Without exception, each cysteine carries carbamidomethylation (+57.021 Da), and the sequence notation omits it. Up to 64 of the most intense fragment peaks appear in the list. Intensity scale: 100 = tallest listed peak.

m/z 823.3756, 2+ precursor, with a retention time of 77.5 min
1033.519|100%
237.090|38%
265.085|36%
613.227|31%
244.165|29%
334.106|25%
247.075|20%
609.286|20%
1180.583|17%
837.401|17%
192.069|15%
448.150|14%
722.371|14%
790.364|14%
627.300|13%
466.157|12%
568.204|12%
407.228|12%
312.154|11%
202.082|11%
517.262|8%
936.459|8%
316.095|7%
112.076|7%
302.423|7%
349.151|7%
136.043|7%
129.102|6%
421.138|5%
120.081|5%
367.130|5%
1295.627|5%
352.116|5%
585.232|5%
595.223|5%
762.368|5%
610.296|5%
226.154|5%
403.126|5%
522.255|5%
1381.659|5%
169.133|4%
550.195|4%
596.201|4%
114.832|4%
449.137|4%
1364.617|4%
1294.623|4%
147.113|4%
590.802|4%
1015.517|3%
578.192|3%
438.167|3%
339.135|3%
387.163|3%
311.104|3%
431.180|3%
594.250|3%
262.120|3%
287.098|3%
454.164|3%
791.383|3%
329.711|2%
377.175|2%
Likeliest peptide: M(diox)TSNFPVDLSDYPK
Probability: 0.90
Modifications: dioxidation on M1 | Elemental formula: C72H108N16O26S | Calculated monoisotopic mass: 1644.7341 Da | Backbone bonds with an ion: 12 of 13 | Organism: Homo sapiens | Observed mass: 1644.737 Da | Residues the ladder does not order: M1-T2
What each peak is:
ion	m/z
imm. F	120.081
y1-18	129.102
a1	136.043
y1	147.113
internal-SN	202.082
y2-18	226.154
a2	237.090
y2	244.165
b2-18	247.075
internal-NF	262.120
b2	265.085
internal-PVD	312.154
b3-18	334.106
internal-SNF	349.151
b3	352.116
y3	407.228
a4	438.167
b4-18	448.150
b4-17	449.137
b4	466.157
y9^2	517.262
y4	522.255
a5	585.232
y10^2	590.802
b5-18	595.223
b5-17	596.201
y5	609.286
b5	613.227
internal-PVDLSD	627.300
y6	722.371
y7	837.401
y8	936.459
y9-18	1015.517
y9	1033.519
y10	1180.583
y11	1294.623
y11 13C	1295.627
y12	1381.659

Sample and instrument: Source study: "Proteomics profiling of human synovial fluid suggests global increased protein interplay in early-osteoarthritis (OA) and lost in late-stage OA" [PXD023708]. Source species: Homo sapiens. The study profiles the synovial fluid proteome of patients with late-stage knee osteoarthritis (arthroplasty), early knee osteoarthritis (arthroscopy for degenerative meniscal tear) and deceased controls without knee osteoarthritis. It examines differential expression and protein co-expression across the groups. Samples were measured mainly by data-independent acquisition, with some data-dependent runs. Experimental condition: material: synovial fluid; clinical group: knee osteoarthritis. The protease used was trypsin. The instrument in this experiment was Q Exactive HF-X; ions were fragmented by HCD.